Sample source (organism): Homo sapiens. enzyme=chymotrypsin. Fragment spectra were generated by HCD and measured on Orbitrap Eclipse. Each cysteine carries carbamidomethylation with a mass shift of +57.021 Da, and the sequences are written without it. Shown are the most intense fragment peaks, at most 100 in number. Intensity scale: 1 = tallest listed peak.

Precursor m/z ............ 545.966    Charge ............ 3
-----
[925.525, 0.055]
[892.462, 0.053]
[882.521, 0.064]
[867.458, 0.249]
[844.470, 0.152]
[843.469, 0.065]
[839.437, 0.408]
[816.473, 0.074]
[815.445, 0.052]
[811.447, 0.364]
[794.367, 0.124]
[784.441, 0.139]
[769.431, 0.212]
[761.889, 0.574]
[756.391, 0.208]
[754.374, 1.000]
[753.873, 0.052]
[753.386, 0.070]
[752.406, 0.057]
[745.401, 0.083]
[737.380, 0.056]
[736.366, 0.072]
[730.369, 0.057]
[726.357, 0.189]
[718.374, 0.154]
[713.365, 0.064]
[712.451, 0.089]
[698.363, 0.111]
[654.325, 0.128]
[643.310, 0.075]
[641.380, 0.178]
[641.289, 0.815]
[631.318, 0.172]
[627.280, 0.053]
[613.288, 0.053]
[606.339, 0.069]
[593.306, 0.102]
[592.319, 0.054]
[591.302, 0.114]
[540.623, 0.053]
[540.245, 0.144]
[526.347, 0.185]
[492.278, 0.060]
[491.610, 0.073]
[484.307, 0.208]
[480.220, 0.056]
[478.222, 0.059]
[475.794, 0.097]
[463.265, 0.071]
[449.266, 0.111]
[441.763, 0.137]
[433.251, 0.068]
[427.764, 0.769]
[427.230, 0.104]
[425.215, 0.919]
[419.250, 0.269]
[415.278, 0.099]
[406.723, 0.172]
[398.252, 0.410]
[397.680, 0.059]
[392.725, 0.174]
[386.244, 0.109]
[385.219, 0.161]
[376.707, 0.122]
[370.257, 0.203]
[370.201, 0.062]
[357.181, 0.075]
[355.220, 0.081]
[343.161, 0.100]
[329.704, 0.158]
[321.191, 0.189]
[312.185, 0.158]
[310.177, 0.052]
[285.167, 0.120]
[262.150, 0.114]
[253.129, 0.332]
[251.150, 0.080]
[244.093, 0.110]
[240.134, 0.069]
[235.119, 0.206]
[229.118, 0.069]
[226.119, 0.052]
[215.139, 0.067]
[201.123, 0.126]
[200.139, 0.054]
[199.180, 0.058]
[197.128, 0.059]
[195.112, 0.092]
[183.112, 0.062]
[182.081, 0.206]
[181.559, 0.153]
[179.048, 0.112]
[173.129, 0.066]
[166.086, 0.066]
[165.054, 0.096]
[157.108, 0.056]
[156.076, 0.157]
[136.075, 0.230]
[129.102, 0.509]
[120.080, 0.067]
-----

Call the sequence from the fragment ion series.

The 3+ precursor ion, m/z 545.966, has neutral mass 1634.876 Da.

y ladder as read from the C-terminus, with water plus a proton (19.018) as the base:
y1 182.081: +163.063 = Y
y3 425.215: +243.134 = a gap (could be D + K, or R + S, in either order)
y4 540.245: +115.030 = D
y5 641.289: +101.044 = T
y6 754.374: +113.085 = L/I
y7 867.458: +113.084 = L/I
How far from the last y ion to MH+? 768.43 = a stretch that the mass alone does not identify

Beginning at a proton (1.007), read the b ions from the N-terminus:
b2 285.167: +284.160 = a gap (could be Q + R, in either order)
b3 398.252: +113.085 = L/I
b4 526.347: +128.095 = K
b5 641.380: +115.033 = D
b6 769.431: +128.051 = Q
b7 882.521: +113.090 = L/I

Result: [gap 284.160]LKDQLLTD[gap 243.134]Y, incomplete where a mass is shown. I and L are not distinguished.

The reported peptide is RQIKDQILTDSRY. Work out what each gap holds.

RQ weighs 284.160, for the gap of 284.160.
SR weighs 243.133, for the gap of 243.134.
Calculated mass 1634.874 Da; observed 1634.876 Da.

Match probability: 99%
Fragment assignments: 136.075 (immonium Y), 182.081 (y1), 285.167 (b2), 312.185 (b5-18(2+)), 321.191 (b5(2+)), 370.257 (a3), 376.707 (b6-17(2+)), 385.219 (b6(2+)), 398.252 (b3), 425.215 (y3), 433.251 (b7-17(2+)), 441.763 (b7(2+)), 526.347 (b4), 540.245 (y4), 606.339 (b10(2+)), 641.289 (y5), 641.380 (b5), 736.366 (y6-18), 752.406 (b6-17), 754.374 (y6), 769.431 (b6), 867.458 (y7), 882.521 (b7)